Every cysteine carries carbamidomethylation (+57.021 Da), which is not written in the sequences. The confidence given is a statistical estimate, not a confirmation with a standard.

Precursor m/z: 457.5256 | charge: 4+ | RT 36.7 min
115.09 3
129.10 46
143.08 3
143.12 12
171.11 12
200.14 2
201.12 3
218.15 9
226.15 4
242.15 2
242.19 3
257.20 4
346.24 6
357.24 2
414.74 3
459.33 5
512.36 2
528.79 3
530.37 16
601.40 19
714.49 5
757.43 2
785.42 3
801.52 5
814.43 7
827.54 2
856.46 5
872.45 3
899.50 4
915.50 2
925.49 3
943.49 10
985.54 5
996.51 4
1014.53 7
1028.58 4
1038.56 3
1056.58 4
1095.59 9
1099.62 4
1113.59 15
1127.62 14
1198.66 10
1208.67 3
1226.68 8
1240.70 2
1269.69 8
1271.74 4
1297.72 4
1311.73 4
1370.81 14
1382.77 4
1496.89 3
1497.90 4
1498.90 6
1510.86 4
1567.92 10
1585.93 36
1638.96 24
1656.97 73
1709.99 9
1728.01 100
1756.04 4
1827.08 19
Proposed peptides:
  VAASKERNGLSLAALKKA [0.99]
Chemical formula: C79H143N25O24; Theoretical neutral mass: 1826.0738 Da; Precursor neutral mass: 1826.073 Da
Matched peaks: y2+ 218.15; y3+ 346.24; y4+ 459.33; y5+ 530.37; y6+ 601.40; y7+ 714.49; y8+ 801.52; y13+ 1370.81; y14+ 1498.90; y15+ 1585.93; y16+ 1656.97; y17+ 1728.01; b2+ 171.11; b3+ 242.15; b8+ 856.46; b12+ 1226.68; b13+ 1297.72; y2-H2O+ 200.14; y2-NH3+ 201.12; y15-H2O+ 1567.92; y16-H2O+ 1638.96; y17-H2O+ 1709.99; b11-H2O+ 1095.59; b12-H2O+ 1208.67; a2+ 143.12; prec+ 1827.08; AA-CO internal 115.09; AA internal 143.08; LK internal 242.19; KK internal 257.20

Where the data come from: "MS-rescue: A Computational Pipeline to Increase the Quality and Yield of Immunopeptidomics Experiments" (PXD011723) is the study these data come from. The sample analysed here came from Homo sapiens. Conditions of this sample: strain: Jurkat; material: cells; health: T-cell acute lymphoblastic leukemia; treatment: lysis with sodium deoxycholate; dose: 0.25% (w/v); extract: HLA class I immunoprecipitation (W6/32); fraction: pooled odd fractions. Prep note: protease digestion skipped. Source instrument: Orbitrap Fusion Lumos.